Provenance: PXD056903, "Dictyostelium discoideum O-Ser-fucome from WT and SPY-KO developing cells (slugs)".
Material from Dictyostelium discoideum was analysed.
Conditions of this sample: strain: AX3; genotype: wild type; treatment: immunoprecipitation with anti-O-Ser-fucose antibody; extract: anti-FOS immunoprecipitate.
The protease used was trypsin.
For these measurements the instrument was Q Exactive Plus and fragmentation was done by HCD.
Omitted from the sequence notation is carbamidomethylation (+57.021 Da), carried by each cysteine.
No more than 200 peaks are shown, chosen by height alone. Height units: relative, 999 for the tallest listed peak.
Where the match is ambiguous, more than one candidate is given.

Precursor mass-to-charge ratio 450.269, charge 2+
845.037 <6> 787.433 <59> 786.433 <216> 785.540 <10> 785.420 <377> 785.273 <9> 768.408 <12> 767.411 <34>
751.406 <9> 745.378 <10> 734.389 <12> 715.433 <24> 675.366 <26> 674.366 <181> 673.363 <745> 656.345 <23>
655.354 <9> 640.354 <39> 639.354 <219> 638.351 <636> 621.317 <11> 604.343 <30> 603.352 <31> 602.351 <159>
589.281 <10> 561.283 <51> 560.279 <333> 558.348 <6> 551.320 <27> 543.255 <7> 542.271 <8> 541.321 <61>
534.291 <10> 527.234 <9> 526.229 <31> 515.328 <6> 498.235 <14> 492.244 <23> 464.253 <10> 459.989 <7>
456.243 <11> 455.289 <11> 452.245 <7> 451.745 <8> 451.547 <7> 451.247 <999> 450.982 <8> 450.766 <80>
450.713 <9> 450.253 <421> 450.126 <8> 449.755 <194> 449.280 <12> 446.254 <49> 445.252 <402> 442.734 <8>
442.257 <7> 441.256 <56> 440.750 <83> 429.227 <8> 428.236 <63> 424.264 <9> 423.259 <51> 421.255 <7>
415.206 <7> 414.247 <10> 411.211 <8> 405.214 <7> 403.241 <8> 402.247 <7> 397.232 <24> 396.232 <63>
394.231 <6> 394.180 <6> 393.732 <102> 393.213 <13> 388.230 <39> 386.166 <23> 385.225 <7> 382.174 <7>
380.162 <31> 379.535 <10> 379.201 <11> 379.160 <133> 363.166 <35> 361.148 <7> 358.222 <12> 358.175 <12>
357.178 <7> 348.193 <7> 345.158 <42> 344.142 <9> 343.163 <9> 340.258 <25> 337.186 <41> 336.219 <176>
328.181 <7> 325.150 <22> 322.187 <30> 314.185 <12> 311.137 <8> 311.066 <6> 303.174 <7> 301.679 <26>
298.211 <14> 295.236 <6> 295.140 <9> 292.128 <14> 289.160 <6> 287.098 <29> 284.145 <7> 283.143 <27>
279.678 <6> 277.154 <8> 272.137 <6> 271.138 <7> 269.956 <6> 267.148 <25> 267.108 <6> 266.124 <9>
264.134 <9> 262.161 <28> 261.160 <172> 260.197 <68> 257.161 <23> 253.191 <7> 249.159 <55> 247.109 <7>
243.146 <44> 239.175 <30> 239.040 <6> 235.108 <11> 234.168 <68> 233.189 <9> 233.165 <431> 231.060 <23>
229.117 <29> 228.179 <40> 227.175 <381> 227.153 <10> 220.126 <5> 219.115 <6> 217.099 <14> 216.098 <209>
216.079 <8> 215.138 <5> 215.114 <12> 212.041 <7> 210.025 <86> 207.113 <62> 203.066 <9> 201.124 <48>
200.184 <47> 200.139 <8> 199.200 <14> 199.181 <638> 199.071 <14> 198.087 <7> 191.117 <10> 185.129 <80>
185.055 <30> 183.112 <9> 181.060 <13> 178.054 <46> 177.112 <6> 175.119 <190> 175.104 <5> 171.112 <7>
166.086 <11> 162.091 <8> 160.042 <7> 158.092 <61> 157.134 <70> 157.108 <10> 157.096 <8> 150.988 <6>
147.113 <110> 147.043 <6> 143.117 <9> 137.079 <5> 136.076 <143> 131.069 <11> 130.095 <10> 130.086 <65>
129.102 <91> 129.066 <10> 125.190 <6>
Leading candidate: LLLDGGGVR
Confidence: 0.99
Chemical formula: C39H70N12O12 | Bond coverage: 5 of 8 | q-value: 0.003 | Order not shown by the fragments: G6-V8
Peak assignments:
129.102 → GV-CO internal
157.096 → GV internal
157.108 → y1-H2O
158.092 → y1-NH3
175.119 → y1
199.181 → a2
200.184 → a2 M+1
201.124 → LD-CO internal
227.175 → b2
228.179 → b2 M+1
229.117 → LD internal
257.161 → y2-NH3
271.138 → GGGV internal
287.098 → DGGG internal
314.185 → y3-NH3
328.181 → y7-H2O++
337.186 → y7++
340.258 → b3
343.163 → LDGG internal
388.230 → y4
445.252 → y5
446.254 → y5 M+1
455.289 → b4
542.271 → y6-H2O
543.255 → y6-NH3
551.320 → b6-H2O
560.279 → y6
561.283 → y6 M+1
655.354 → y7-H2O
673.363 → y7
674.366 → y7 M+1
675.366 → y7 M+2